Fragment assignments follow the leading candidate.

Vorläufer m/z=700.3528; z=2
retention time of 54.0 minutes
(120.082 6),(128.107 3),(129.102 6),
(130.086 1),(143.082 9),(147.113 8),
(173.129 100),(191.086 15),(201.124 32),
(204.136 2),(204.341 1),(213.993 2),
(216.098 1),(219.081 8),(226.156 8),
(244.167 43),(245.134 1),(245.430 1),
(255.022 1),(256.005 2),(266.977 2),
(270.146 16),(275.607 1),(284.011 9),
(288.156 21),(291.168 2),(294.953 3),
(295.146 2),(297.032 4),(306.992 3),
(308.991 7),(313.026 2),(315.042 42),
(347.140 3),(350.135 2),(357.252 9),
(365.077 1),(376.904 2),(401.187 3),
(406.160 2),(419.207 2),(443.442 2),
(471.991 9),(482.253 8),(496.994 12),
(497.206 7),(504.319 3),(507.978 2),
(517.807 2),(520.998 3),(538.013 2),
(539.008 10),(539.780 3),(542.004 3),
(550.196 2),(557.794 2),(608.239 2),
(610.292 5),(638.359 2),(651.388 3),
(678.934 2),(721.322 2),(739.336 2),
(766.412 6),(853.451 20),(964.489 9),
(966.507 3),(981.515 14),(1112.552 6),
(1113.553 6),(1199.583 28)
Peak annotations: y1 at 147.113; y2 at 244.167; y3 at 357.252; y4 at 504.319; y5 at 651.388; y6 at 766.412; y7 at 853.451; y8 at 981.515; y9 at 1112.552; y10 at 1199.583; b2 at 201.124; b3 at 288.156; y1-H2O at 129.102; y1-NH3 at 130.086; y2-H2O at 226.156; y8-NH3 at 964.489; y8-H2O++ at 482.253; b3-H2O at 270.146; b4-H2O at 401.187; a2 at 173.129; internal SM-CO at 191.086; internal QS at 216.098; internal SM at 219.081; internal FF at 295.146; internal SMQ at 347.140; internal SDF at 350.135; internal SDFF at 497.206; imm F at 120.082; y9 M+1 at 1113.553
Ranking:
* SISMQSDFFLPK - 99%
Calculated monoisotopic mass: 1398.6853 Da; Precursor error: +4.1 ppm; Matched intensity: 69%; Bond coverage: 10 of 11; Protein match: Protein cramped-like (CRAMP1, Q96RY5); Position in protein: 863-874; Measured neutral mass: 1398.691 Da

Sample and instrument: This sample is of Homo sapiens origin. The spectra were recorded with HCD fragmentation.